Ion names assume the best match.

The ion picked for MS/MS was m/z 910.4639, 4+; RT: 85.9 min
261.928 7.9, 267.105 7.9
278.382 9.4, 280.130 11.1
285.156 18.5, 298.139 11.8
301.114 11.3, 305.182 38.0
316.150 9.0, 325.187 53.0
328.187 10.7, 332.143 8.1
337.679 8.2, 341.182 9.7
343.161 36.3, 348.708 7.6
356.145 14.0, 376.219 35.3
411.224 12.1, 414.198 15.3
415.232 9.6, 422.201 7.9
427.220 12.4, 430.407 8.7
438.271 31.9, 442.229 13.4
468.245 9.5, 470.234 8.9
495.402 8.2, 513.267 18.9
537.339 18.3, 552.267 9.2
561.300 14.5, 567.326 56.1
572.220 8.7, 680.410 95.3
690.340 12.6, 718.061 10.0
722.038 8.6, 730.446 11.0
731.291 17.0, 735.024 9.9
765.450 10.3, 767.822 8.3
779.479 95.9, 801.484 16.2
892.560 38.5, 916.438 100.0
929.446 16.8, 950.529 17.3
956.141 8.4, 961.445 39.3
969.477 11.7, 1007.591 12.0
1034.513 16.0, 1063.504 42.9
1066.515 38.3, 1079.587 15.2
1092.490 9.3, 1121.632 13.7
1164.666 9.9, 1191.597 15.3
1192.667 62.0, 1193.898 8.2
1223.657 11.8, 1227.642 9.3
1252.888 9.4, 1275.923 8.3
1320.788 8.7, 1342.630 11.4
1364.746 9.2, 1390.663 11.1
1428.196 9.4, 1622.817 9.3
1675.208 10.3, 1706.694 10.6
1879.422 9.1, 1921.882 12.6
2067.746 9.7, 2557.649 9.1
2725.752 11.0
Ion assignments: 305.18 [y3 +GTK] | 376.22 [y4 +A] | 561.30 [y6 +GQ] | 690.34 [y7 +E] | 916.44 [y9 +PE] | 1063.50 [y10 +F] | 1191.60 [y11 +K] | 1921.88 [y17] | 961.45 [y17++] | 1066.52 [y19++ +PL] | 567.33 [b6] | 680.41 [b7 +I] | 779.48 [b8 +V] | 892.56 [b9 +L] | 1007.59 [b10 +D] | 1121.63 [b11 +N] | 1192.67 [b12 +A] | 929.45 [y17-CH4SO++] | 1034.51 [y19-CH4SO++] | 438.27 [b9-NH3++] | 1164.67 [a12] | 285.16 [int(NAV)] | 298.14 [int(VTD-H2O)] | 301.11 [int(DNA)] | 316.15 [int(VTD)] | 325.19 [int(PNL)] | 328.19 [int(VLD)] | 343.16 [int(LDN)] | 356.15 [int(PEE)] | 414.20 [int(LDNA)] | 427.22 [int(TDPL)] | 442.23 [int(VLDN)] | 537.34 [int(PNLIV)] | 731.29 [int(PEELM[Oxidation]D)]
ID: GGKPNLIVLDNAVTDPLPEELM[Oxidation]DKFPEEGQAGTK
Confidence: very likely, 90%
Other candidates: none
Mods: oxidation on M22
Calculated mass: 3637.8185 Da
Cleavages seen: 16 of 33
Observed mass: 3637.826 Da

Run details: Digestion was done with trypsin. Run on Q Exactive.